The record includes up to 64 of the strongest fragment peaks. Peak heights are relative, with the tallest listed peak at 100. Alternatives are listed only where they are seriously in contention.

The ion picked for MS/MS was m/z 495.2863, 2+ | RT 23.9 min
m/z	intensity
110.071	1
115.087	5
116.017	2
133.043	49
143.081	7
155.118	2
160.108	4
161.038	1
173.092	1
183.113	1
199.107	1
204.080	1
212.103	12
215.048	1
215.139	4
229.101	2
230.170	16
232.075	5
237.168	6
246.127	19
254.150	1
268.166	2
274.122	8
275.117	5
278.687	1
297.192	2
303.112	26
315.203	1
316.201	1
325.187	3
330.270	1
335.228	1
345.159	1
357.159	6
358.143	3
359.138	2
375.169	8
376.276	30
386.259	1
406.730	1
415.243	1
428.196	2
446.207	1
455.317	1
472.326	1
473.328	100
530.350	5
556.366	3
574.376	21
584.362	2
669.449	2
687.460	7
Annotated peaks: 473.33 y2 | 133.04 imm(C(cam)) | 376.28 y1 | 303.11 b3 | 574.38 y3 | 246.13 int. C[Carbamidomethyl]L-CO | 230.17 cleaved tag | 375.17 int. C[Carbamidomethyl]LT | 274.12 int. C[Carbamidomethyl]L | 687.46 y4 | 143.08 b2 | 357.16 int. C[Carbamidomethyl]LT-H2O | 115.09 a2 | 275.12 a3 | 232.08 int. AC[Carbamidomethyl] | 215.14 int. LT | 556.37 y3-H2O | 669.45 y4-H2O | 335.23 y4-H2O++ | 199.11 int. TP | 345.16 int. AC[Carbamidomethyl]L | 446.21 int. AC[Carbamidomethyl]LT | 455.32 y2-H2O | 204.08 int. AC[Carbamidomethyl]-CO | 415.24 y5-H2O++
Hits: {"AAC[Carbamidomethyl]LTPK[TMT6plex]": 0.98}
Calculated mass: 988.5578 Da
Intensity explained: 84%
Cleavages seen: 5 of 6
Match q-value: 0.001
Observed mass: 988.558 Da
Residues the ladder does not order: none

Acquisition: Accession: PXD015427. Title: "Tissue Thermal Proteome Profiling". The sample material stems from Rattus norvegicus. Proteolytic enzyme: trypsin. Mass spectrometer: Q Exactive. Fragmentation method: HCD.